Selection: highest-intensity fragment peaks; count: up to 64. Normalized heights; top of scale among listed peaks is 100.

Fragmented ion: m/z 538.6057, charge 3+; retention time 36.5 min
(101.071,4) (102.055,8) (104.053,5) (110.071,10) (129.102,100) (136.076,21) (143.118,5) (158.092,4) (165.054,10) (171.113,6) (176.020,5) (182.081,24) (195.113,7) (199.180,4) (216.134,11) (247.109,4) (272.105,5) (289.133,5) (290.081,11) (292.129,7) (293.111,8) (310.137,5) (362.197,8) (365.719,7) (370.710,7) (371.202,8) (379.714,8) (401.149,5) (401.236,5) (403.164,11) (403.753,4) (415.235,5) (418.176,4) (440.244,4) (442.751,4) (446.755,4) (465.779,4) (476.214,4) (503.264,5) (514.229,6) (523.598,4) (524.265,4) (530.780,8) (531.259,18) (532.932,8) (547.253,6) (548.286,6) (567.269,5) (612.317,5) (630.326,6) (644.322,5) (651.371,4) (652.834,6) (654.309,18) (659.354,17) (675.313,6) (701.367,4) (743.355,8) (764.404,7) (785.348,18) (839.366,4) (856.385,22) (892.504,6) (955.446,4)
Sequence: KC(cam)EIKVAMSKEQY
Probability: 0.99
PTMs: carbamidomethylation on C2 | Elemental formula: C69H116N18O22S2 | Calculated mass: 1612.7953 Da | Matched intensity: 57% | Cleavages seen: 11 of 12 | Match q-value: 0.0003 | Neutral mass: 1612.795 Da | Stretches of unproven order: K10-E11
Marked peaks: 101.07 = imm(Q) | 102.06 = imm(E) | 104.05 = imm(M) | 136.08 = imm(Y) | 143.12 = internal VA-CO | 171.11 = internal VA | 182.08 = y1+ | 216.13 = internal SK | 272.11 = b2-NH3+ | 289.13 = b2+ | 290.08 = internal C(cam)E | 292.13 = y2-H2O+ | 293.11 = y2-NH3+ | 310.14 = y2+ | 370.71 = b6-H2O++ | 371.20 = b6-NH3++ | 379.71 = b6++ | 401.15 = b3-NH3+ | 403.16 = internal C(cam)EI | 415.24 = b7++ | 418.18 = b3+ | 476.21 = internal MSKE | 503.26 = a4+ | 514.23 = b4-NH3+ | 524.27 = b9++ | 531.26 = b4+ | 532.93 = precursor-NH3+++ | 567.27 = y4+ | 644.32 = b11-NH3++ | 652.83 = b11++ | 654.31 = y5+ | 659.35 = b5+ | 743.36 = y12++ | 785.35 = y6+ | 839.37 = y7-NH3+ | 856.39 = y7+ | 955.45 = y8+

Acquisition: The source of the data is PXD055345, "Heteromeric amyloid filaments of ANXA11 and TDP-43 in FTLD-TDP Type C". In terms of species, the sample is from Homo sapiens. Sarkosyl-insoluble filaments, HFIP disassembly, urea, reduction/alkylation, chymotrypsin digestion, STAGE-tip fractionation (5-60% MeCN), nanoLC C18, Q Exactive Plus, DDA top15. Digestion of the proteins employed chymotrypsin. Instrument and fragmentation method: Q Exactive Plus, HCD.